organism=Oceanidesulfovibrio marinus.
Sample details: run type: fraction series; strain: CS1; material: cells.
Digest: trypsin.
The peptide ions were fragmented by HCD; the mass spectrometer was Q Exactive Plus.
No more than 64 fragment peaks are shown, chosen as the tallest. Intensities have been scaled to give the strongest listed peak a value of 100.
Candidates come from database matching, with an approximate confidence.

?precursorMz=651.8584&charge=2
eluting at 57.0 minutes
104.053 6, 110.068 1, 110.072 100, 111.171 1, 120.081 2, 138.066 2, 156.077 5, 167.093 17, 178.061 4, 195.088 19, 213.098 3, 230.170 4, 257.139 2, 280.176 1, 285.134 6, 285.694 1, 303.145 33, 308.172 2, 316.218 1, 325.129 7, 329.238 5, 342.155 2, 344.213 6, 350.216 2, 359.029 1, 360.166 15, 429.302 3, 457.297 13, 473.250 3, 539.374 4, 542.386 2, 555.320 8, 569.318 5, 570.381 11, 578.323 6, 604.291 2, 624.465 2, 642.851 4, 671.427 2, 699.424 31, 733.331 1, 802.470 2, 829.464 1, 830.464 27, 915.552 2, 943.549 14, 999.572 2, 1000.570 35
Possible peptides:
1) (+229.16)-NLIEMLGHF (secure, 99%)
Chemical formula: C57[13C]4H96N13[15N]O15S
Error: +1.4 ppm
Backbone bonds with an ion: 8 of 8
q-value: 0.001
Source protein: Beta sliding clamp (DQK91_03980, A0A6P1ZNG6)
Taxon: Oceanidesulfovibrio marinus
Precursor neutral mass: 1301.702 Da
Peptide ends: one end was not made by the enzyme
Residues the ladder does not order: none
Fragment assignments:
ion	m/z
y2	303.145
y3	360.166
y4	473.250
y5	604.291
y6	733.331
b1	344.213
b2	457.297
b3	570.381
b4	699.424
b5	830.464
b6	943.549
b7	1000.570
b8²⁺	569.318
y2-H2O	285.134
y3-H2O	342.155
a1	316.218
a2	429.302
a3	542.386
a4	671.427
a5	802.470
a6	915.552
prec-H2O²⁺	642.851
int GH-CO	167.093
int GH	195.088
int LGH	308.172
immonium M	104.053
immonium H	110.072
immonium F	120.081
tag ion	230.170